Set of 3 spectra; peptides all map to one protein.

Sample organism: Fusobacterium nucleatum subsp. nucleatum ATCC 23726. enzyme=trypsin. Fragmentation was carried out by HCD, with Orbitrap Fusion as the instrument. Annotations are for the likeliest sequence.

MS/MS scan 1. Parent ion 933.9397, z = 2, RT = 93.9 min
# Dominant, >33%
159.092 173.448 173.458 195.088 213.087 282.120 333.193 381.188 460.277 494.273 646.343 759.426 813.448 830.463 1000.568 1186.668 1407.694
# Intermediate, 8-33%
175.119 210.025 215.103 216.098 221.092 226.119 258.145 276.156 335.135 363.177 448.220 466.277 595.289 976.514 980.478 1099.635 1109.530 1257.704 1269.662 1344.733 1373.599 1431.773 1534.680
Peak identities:
- y2, 333.19
- y3, 448.22
- y4, 595.29
- y11, 1373.60
- b2, 195.09
- b3, 282.12
- b4, 381.19
- b5, 494.27
- b10, 980.48
- b11, 1109.53
- b14, 1534.68
- b4-H2O, 363.18
- a5, 466.28
- internal-ISG, 258.15
- immonium W, 159.09
Top candidate: HGSVISGINDEYFDWK
Chance of being right: 99%
Likely interfering peptide: YGNTSSASVGIALGEAIEK (2+, m/z 933.98): b2 221.09, y2 276.16, b3 335.14, y4 460.28, y6 646.34, y7 759.43, y8 830.46, y10 1000.57, y11 1099.64, y12 1186.67, y13 1257.70, y14 1344.73, y15 1431.77

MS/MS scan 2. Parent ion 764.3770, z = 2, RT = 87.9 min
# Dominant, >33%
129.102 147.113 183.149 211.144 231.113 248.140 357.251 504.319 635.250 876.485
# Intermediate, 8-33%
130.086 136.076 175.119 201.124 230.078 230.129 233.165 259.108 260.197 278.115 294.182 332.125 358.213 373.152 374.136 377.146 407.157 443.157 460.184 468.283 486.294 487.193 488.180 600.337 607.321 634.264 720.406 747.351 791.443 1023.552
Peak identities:
- y1, 147.11
- y2, 260.20
- y3, 357.25
- y4, 486.29
- y5, 600.34
- y7, 876.49
- y8, 1023.55
- y1-H2O, 129.10
- y1-NH3, 130.09
- y4-H2O, 468.28
- b2-NH3, 259.11
- b3-H2O, 373.15
- b3-NH3, 374.14
- b4-H2O, 487.19
- b4-NH3, 488.18
- b5-H2O, 634.26
- b5-NH3, 635.25
- b6-H2O, 747.35
- a2, 248.14
- internal-PI-CO, 183.15
- internal-PI, 211.14
- internal-DN, 230.08
- internal-YN, 278.12
- internal-FDN, 377.15
- internal-YNE, 407.16
- immonium Y, 136.08
Top candidate: QFDNFIYNEPIK
Chance of being right: 99%

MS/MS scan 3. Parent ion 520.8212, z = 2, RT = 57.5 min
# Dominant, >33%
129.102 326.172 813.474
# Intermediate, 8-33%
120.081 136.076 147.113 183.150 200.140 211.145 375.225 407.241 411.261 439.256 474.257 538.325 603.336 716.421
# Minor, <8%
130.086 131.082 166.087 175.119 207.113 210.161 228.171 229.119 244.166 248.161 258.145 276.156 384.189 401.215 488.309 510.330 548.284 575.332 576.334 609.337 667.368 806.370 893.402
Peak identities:
- y1, 147.11
- y2, 276.16
- y3, 375.23
- y4, 488.31
- y5, 603.34
- y6, 716.42
- y7, 813.47
- y7++, 407.24
- b2, 228.17
- y1-H2O, 129.10
- y1-NH3, 130.09
- y2-H2O, 258.15
- b2-H2O, 210.16
- b2-NH3, 211.15
- b8-NH3++, 439.26
- internal-PLD, 326.17
- internal-PLDIV, 538.33
- internal-PLDIVE, 667.37
Top candidate: KVPLDIVEK
Chance of being right: 99%

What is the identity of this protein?
Uncharacterized protein (HMPREF0397_0296, D5RAR1).

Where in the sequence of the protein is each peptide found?
HGSVISGINDEYFDWK (69-84), QFDNFIYNEPIK (100-111), KVPLDIVEK (164-172).

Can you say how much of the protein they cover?
A total of 37 of 212 residues (17%).